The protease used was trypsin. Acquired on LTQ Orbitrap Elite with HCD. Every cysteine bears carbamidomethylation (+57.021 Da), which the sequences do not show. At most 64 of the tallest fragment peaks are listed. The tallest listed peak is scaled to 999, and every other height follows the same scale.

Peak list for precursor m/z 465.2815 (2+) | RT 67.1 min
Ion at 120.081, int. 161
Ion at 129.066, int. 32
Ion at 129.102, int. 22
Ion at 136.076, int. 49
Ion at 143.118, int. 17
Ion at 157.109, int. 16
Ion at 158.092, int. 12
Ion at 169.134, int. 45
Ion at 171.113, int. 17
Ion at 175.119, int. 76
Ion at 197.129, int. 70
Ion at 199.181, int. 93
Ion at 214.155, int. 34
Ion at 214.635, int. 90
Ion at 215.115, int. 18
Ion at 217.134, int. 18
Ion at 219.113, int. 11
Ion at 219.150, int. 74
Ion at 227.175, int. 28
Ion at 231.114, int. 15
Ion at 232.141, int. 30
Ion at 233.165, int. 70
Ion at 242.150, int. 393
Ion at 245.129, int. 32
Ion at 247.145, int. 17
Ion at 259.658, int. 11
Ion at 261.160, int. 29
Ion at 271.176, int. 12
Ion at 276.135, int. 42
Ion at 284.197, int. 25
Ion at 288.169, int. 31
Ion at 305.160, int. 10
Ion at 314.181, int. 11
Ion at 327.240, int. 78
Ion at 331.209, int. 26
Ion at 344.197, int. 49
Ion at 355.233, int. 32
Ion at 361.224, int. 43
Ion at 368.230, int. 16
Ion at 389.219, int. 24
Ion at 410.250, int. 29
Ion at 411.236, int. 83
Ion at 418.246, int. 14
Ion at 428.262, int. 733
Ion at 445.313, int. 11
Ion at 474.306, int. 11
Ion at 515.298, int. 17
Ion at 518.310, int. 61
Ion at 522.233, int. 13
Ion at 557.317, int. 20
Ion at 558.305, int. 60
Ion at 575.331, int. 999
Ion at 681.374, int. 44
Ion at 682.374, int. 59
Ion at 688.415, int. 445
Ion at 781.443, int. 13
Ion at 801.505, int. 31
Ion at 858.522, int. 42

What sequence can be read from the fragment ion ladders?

Converting the precursor at m/z 465.2815 (2+) to neutral mass gives 928.548 Da.

y series, reading in from the C-terminus, initial value water plus a proton (19.018):
y1 175.119: +156.101 = R
y2 232.141: +57.022 = G
y3 331.209: +99.068 = V
y4 428.262: +97.053 = P
y5 575.331: +147.069 = F
y6 688.415: +113.084 = L/I
y7 801.505: +113.090 = L/I
y8 858.522: +57.017 = G
Spacing between the final y ion and MH+: 71.03 = A

b fragments, read from the N-terminus, starting with one proton (1.007):
b(n) 129.066: +128.059 = a gap, perhaps Q, or A + G
b(n) 242.150: +113.084 = L/I
b(n) 355.233: +113.083 = L/I

Match: AGLIFPVGR, calculated mass 928.549 Da. Note that the steps do not separate L from I.

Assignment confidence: 0.99
Peak annotations:
- y5, 575.331
- y4, 428.262
- y6, 688.415
- b3, 242.150
- immonium F, 120.081
- internal LI-CO, 199.181
- y4++, 214.635
- y4-NH3, 411.236
- a4, 327.240
- y1, 175.119
- internal PV, 197.129
- internal IF-CO, 233.165
- y5-NH3, 558.305
- internal FPV, 344.197
- internal PV-CO, 169.134
- y8, 858.522
- a3, 214.155
- b4, 355.233
- internal FP, 245.129
- b2, 129.066
- y5++, 288.169
- y7, 801.505
- y2, 232.141
- internal IF, 261.160
- y4-H2O, 410.250
- internal LI, 227.175
- y3, 331.209
- internal GLI, 284.197
- y2-NH3, 215.115
- internal FP-CO, 217.134
- internal GL, 171.113
- internal GL-CO, 143.118
- y1-H2O, 157.109
- y1-NH3, 158.092
- y3-NH3, 314.181